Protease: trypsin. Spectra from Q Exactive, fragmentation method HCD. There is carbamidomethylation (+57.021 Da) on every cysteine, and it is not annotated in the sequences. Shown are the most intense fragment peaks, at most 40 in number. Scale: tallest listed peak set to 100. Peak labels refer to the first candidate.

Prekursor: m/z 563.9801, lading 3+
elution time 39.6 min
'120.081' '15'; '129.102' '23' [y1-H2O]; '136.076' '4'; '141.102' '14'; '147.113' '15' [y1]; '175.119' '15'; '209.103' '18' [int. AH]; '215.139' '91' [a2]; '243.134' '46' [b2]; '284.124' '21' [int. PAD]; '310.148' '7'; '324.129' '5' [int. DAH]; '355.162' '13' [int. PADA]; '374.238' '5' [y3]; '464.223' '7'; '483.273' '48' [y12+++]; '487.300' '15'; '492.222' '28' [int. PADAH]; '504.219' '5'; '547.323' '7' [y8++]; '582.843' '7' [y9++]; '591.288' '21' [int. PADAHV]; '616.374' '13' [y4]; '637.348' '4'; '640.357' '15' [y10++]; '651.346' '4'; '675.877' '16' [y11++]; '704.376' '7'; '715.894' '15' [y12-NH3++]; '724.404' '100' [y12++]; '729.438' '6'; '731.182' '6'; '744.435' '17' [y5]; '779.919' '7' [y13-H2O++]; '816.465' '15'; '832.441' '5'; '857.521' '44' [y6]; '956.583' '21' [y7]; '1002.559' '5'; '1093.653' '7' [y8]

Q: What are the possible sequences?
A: IEPADAHVLQK[+114.0429]NLK
ID confidence: very strong, 99%
Next best: none found